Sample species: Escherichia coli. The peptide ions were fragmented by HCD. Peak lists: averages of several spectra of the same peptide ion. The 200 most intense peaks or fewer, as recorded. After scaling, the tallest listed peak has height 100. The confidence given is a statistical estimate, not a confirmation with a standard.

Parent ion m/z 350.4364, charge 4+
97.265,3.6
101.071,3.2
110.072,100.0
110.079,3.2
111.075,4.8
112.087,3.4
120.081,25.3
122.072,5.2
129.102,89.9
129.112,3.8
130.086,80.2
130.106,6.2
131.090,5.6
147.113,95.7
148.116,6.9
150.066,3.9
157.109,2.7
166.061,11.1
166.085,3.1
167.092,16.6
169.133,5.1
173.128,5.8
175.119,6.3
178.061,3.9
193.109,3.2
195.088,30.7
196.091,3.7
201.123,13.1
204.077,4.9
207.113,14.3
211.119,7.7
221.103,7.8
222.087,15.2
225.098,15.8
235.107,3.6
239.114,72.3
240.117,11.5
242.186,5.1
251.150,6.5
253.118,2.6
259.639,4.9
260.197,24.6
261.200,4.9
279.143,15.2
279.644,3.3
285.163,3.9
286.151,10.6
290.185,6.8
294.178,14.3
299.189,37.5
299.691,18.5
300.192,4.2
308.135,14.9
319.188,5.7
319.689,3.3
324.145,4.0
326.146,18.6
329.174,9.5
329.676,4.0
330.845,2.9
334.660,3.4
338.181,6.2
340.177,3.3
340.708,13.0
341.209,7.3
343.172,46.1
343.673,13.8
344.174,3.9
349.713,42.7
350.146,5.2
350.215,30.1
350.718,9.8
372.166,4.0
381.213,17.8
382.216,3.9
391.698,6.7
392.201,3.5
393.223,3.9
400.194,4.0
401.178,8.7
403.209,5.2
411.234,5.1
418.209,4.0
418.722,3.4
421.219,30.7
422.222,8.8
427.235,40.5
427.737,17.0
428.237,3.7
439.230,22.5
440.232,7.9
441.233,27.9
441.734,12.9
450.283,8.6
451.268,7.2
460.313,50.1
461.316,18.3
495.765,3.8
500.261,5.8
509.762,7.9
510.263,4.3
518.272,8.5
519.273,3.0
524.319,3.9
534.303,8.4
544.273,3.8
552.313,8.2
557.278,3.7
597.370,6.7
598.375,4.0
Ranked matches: {"REDRQPVHSFK": "very strong, 99%"}
Modifications: none; Theoretical neutral mass: 1397.7164 Da; Matched intensity: 50%; Bond coverage: 9 of 10; From protein: L-threonine dehydratase biosynthetic IlvA (ilvA, P04968); Position in protein: 52-62; Order taken from the database: R1-E2
Fragment ions:
101.071 Q immonium
110.072 H immonium
111.075 H immonium iso1
112.087 R-NH3 immonium
120.081 F immonium
129.102 y1-H2O
129.112 a1
130.086 y1-NH3
130.106 y1-H2O iso1
131.090 y1-NH3 iso1
147.113 y1
148.116 y1 iso1
207.113 internal-SF-CO
225.098 internal-HS
235.107 internal-SF
259.639 y4^2
279.143 b4^2
279.644 b4^2 iso1
285.163 internal-RQ
286.151 b2
294.178 y2
334.660 b5-NH3^2
340.177 b8^3
343.172 b5^2
343.673 b5^2 iso1
344.174 b5^2 iso2
372.166 internal-HSF
381.213 y3
382.216 internal-RQP
391.698 b6^2
392.201 b6^2 iso1
400.194 internal-DRQ
401.178 b3
418.209 b10^3
421.219 internal-PVHS
422.222 internal-PVHS iso1
441.233 b7^2
441.734 b7^2 iso1
500.261 y4-H2O
509.762 b8^2
510.263 b8^2 iso1
518.272 y4
519.273 y4 iso1
544.273 b9-H2O^2
557.278 b4